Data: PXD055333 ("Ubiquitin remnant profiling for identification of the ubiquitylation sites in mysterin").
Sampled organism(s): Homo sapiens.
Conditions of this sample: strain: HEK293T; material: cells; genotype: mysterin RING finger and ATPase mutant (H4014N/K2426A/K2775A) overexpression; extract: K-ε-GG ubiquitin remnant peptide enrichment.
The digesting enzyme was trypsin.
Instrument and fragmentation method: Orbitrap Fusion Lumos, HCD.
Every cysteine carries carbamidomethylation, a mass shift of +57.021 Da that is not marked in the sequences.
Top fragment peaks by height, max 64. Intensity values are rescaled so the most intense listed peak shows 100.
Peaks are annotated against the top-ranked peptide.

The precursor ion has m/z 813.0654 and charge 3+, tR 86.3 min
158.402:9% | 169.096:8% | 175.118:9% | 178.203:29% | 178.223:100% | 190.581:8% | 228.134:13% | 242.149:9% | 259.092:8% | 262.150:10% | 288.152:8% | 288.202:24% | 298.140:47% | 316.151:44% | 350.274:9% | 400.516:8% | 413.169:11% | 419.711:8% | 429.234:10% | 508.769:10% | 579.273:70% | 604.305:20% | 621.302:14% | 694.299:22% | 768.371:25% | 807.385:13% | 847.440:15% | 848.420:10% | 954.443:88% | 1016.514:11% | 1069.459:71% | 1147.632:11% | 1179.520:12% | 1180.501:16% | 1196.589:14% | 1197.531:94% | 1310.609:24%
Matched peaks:
  175.12 y1
  579.27 y4
  694.30 y5
  807.39 y6
  954.44 y7
  1196.59 y8
  228.13 b3
Interpretation: VGAEELTADQNLK[GG]FIDPFCR, fairly confident
Molecular formula: C106H165N29O35S
Calculated mass: 2436.1744 Da
Precursor error: +0.0 ppm
Cleavages seen: 7 of 19
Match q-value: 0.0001
From protein: Ribosomal RNA processing protein 1 homolog A (RRP1, P56182)
Stretches of unproven order: V1-A3, E4-L12, P17-C19
Apparently also in the isolation window: DSLLQDGEFSMDLR (2+), giving y2 288.20, b3 316.15, b4 429.23, y5 621.30, y6 768.37, y9 1069.46, y11 1310.61